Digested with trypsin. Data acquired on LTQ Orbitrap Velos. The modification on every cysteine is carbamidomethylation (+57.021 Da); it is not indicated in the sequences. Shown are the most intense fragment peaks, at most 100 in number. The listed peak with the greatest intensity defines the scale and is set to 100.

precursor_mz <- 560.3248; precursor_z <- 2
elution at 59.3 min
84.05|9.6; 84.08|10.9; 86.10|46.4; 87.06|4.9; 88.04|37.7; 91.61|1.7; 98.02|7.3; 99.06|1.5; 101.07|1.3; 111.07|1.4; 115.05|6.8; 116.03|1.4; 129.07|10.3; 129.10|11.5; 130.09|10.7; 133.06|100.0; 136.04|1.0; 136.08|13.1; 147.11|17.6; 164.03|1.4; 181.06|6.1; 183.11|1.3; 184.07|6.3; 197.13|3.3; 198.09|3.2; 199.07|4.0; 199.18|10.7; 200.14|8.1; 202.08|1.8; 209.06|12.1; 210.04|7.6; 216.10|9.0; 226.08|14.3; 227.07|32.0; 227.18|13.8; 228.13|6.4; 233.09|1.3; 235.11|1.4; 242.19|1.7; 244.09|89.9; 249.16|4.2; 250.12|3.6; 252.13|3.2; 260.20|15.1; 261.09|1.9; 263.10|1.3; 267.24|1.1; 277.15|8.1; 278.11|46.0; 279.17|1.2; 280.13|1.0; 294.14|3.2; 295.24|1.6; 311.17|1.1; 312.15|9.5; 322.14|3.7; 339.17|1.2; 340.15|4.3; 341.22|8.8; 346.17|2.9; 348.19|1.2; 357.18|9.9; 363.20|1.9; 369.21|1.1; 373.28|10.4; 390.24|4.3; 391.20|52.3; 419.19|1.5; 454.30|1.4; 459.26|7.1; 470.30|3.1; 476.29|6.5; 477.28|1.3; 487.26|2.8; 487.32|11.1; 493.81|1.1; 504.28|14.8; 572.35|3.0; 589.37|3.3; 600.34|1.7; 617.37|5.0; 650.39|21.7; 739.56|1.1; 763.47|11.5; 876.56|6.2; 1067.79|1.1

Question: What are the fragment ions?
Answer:
y1 +K: 147.11
y2 +L: 260.20
y3 +L: 373.28
y4 +N: 487.32
y5 +Y: 650.39
y6 +I: 763.47
y7 +L: 876.56
b2 +DQ: 244.09
b3 +L: 357.18
y1-H2O: 129.10
y1-NH3: 130.09
y2-H2O: 242.19
y4-NH3: 470.30
b2-H2O: 226.08
b2-NH3: 227.07
b3-H2O: 339.17
b3-NH3: 340.15
a1: 88.04
a2: 216.10
int LI-CO: 199.18
int NL-CO: 200.14
int LI: 227.18
int NL: 228.13
int IY-CO: 249.16
int YN-CO: 250.12
int IY: 277.15
int YN: 278.11
int NLL: 341.22
int LIY: 390.24
int IYN: 391.20
int LIYN: 504.28
immonium Q-NH3: 84.05
immonium K-NH3: 84.08
immonium L/I: 86.10
immonium N: 87.06
immonium Q: 101.07
immonium Y: 136.08

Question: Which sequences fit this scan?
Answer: DQLIYNLLK
Estimated probability: 0.99
Alternative assignments: -

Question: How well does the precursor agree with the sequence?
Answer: The calculated m/z comes out at 560.3241, for an error of +1.3 ppm.